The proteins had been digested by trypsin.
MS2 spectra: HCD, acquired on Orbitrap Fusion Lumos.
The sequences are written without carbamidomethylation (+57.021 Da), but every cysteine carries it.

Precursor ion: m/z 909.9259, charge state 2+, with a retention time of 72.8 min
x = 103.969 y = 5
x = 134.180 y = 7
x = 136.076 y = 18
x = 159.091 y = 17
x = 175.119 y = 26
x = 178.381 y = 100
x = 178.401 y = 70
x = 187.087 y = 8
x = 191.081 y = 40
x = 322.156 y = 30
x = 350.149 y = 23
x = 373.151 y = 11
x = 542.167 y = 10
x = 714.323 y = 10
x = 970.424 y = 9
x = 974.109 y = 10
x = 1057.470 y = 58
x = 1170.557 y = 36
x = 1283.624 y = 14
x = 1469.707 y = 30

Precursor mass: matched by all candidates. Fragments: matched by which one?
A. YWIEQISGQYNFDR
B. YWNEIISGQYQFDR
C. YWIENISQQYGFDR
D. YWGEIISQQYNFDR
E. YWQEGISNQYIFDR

D; YWGEIISQQYNFDR. Number of matched b and y ions: 4 for A, 3 for B, 3 for C, 8 for D and 3 for E.

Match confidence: very strong
Fragment assignments: imm Y 136.076, imm W 159.091, y1 175.119, a2 322.156, b2 350.149, int WGE 373.151, y5 714.323, y7 970.424, y8 1057.470, y9 1170.557, y10 1283.624, y12 1469.707